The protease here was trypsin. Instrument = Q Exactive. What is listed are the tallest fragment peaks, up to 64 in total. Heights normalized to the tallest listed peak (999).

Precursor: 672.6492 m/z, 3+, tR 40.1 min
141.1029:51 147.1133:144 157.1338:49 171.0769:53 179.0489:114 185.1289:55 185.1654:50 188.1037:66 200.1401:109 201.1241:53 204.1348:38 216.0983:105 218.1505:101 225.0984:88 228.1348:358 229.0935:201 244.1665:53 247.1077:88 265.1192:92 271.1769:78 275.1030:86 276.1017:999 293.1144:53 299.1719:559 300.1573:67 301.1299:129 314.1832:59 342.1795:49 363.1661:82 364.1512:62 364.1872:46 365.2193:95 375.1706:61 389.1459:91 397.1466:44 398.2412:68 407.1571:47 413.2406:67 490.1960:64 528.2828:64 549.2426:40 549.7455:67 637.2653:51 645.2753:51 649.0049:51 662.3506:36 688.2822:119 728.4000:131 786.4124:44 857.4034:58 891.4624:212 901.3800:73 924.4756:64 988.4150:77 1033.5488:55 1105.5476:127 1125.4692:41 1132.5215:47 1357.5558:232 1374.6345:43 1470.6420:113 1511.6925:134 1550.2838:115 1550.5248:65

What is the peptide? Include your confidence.
1. GGNIYHSGDSHYSIYFAK (prob. 0.99)

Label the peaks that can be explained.
1357.5558 [b13-H2O], 891.4624 [y7], 229.0935 [b3], 147.1133 [y1], 1511.6925 [y13], 728.4000 [y6], 688.2822 [b13++], 1470.6420 [b14-H2O], 200.1401 [y2-H2O], 218.1505 [y2], 365.2193 [y3], 988.4150 [b10], 901.3800 [b9], 528.2828 [y4], 314.1832 [a4], 201.1241 [y2-NH3], 342.1795 [b4], 364.1872 [int YSI], 397.1466 [int HSGD], 1374.6345 [y12], 1125.4692 [b11]

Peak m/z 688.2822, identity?
Ion: b13++. m/z: 688.2822. Corresponds to the first 13 residues (GGNIYHSGDSHYS), charge 2+.

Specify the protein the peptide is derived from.
L-ascorbate 6-phosphate lactonase (ulaG, A0A0B7GSZ2, Treponema phagedenis), residues 231 to 248.

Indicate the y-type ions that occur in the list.
y1, y2, y3, y4, y6, y7, y12 and y13.

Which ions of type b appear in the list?
b3, b4, b9, b10, b11 and b13.